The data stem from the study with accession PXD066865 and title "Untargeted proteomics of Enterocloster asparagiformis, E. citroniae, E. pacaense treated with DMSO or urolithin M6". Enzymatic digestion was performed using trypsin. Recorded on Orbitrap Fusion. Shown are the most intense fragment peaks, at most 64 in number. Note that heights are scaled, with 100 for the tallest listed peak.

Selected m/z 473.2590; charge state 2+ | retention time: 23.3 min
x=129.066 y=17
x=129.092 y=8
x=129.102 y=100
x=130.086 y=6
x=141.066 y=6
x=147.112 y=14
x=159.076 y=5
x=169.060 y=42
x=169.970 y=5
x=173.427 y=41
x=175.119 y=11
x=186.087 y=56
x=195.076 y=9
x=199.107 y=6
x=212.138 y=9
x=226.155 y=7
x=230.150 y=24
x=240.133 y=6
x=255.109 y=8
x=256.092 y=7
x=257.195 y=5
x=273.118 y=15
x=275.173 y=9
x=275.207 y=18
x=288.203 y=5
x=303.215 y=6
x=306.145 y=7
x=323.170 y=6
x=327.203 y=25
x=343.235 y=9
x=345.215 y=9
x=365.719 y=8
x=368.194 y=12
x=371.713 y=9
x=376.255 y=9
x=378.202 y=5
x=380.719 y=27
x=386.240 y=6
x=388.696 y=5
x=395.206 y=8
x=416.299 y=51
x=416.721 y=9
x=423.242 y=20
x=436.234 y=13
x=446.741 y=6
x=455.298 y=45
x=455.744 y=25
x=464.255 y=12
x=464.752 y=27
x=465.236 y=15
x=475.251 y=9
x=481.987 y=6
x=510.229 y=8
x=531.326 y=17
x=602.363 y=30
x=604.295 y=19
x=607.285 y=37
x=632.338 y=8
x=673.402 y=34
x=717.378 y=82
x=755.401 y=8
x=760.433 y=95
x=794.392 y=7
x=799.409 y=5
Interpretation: GQSAADLRK [99%]
Mods: none | Molecular formula: C38H68N14O14 | Calculated mass: 944.5039 Da | Observed mass: 944.503 Da | Residues the ladder does not order: G1-Q2
Matched peaks:
x=129.066 y=17 none
x=129.092 y=8 none
x=129.102 y=100 y1-H2O
x=130.086 y=6 y1-NH3
x=141.066 y=6 internal SA-H2O
x=147.112 y=14 y1
x=159.076 y=5 internal SA
x=169.060 y=42 b2-NH3
x=169.970 y=5 none
x=173.427 y=41 none
x=175.119 y=11 none
x=186.087 y=56 b2
x=195.076 y=9 none
x=199.107 y=6 none
x=212.138 y=9 none
x=226.155 y=7 none
x=230.150 y=24 none
x=240.133 y=6 none
x=255.109 y=8 b3-H2O
x=256.092 y=7 b3-NH3
x=257.195 y=5 none
x=273.118 y=15 b3
x=275.173 y=9 none
x=275.207 y=18 none
x=288.203 y=5 none
x=303.215 y=6 y2
x=306.145 y=7 none
x=323.170 y=6 none
x=327.203 y=25 none
x=343.235 y=9 none
x=345.215 y=9 none
x=365.719 y=8 none
x=368.194 y=12 none
x=371.713 y=9 y7-H2O^2
x=376.255 y=9 none
x=378.202 y=5 none
x=380.719 y=27 y7^2
x=386.240 y=6 none
x=388.696 y=5 none
x=395.206 y=8 none
x=416.299 y=51 y3
x=416.721 y=9 none
x=423.242 y=20 none
x=436.234 y=13 y8-NH3^2
x=446.741 y=6 none
x=455.298 y=45 none
x=455.744 y=25 none
x=464.255 y=12 p-H2O^2
x=464.752 y=27 p-NH3^2
x=465.236 y=15 none
x=475.251 y=9 none
x=481.987 y=6 none
x=510.229 y=8 none
x=531.326 y=17 y4
x=602.363 y=30 y5
x=604.295 y=19 none
x=607.285 y=37 none
x=632.338 y=8 none
x=673.402 y=34 y6
x=717.378 y=82 none
x=755.401 y=8 none
x=760.433 y=95 y7
x=794.392 y=7 none
x=799.409 y=5 b8
Probable co-eluting peptide: TKLEAEGAK [z=2] - 230.150 = b2; 275.173 = y3; 343.235 = b3; 475.251 = y5; 604.295 = y6; 717.378 = y7